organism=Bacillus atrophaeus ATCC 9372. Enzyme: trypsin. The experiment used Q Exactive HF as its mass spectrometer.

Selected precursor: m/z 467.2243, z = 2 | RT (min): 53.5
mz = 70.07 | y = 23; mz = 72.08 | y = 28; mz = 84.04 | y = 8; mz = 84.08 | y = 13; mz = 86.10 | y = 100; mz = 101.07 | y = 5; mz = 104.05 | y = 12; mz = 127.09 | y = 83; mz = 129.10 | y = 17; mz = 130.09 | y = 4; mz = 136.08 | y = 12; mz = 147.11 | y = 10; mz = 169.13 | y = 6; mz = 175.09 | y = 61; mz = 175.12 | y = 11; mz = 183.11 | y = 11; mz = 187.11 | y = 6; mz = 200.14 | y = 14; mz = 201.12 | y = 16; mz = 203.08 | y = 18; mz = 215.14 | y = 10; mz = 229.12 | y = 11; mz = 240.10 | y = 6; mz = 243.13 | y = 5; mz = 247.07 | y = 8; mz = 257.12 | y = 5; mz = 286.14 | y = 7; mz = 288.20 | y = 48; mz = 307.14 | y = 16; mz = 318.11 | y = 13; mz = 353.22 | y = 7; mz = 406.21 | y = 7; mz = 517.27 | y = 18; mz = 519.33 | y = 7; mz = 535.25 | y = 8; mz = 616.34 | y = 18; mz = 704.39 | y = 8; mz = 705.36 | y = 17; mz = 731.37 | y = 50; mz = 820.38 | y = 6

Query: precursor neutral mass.
Result 932.434 Da; calc: (m/z − 1.00728) × 2.

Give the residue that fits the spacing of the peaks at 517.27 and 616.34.
The observed gap, 99.07, agrees with the residue mass of valine (V), 99.07.

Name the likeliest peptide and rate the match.
  AMDVNDLR, 90%

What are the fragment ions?
imm V	72.08
imm L/I	86.10
imm M	104.05
a2	175.09
y1	175.12
b2	203.08
MD internal	247.07
y2	288.20
b3	318.11
y4	517.27
y5	616.34
y6	731.37
Likely also present: LDGIEVC[+57.0215]K/2 at m/z 467.24, with y1 147.11, b2 229.12, b3 286.14, y2 307.14, y3 406.21, y4 535.25, y6 705.36, y7 820.38